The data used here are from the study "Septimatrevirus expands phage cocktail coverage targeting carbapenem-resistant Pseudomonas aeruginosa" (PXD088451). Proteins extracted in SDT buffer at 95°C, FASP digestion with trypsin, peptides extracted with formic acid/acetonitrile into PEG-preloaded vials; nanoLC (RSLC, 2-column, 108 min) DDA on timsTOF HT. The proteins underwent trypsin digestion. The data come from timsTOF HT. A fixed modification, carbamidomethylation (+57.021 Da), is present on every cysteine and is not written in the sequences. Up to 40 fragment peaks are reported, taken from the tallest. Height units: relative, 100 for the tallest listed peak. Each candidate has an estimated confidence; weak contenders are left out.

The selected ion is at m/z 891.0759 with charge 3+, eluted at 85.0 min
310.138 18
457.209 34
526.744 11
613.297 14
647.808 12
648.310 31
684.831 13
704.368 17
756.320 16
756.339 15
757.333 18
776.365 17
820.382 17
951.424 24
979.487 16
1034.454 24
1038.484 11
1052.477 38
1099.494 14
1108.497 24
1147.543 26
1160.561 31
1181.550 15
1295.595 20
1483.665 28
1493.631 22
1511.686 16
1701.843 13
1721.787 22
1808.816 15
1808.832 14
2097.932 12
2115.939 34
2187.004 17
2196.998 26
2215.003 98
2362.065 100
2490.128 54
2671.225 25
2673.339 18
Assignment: KIDENGYMTIEGCPISSYGVFQY (secure, 99%)
Modifications: only the fixed ones; Elemental formula: C119H175N27O39S2; Theoretical neutral mass: 2670.1982 Da; Precursor mass error: +2.9 ppm; Share of listed intensity explained: 72%; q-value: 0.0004; Neutral mass: 2670.206 Da; Specificity: one end was not made by the enzyme
Peak identities:
ion	m/z
b21	2362.065
b20	2215.003
b22	2490.128
b9	1052.477
y3	457.209
b19	2115.939
y10	1160.561
b10-H2O	1147.543
b20-H2O	2196.998
b8	951.424
b9-H2O	1034.454
b13-H2O	1493.631
b15	1721.787
y2	310.138
a20	2187.004
b7	820.382
y6	776.365
b13²⁺	756.320
b21²⁺	1181.550
b16	1808.816
b20-NH3²⁺	1099.494
y5	613.297
b11²⁺	647.808
b19-H2O	2097.932
b9²⁺	526.744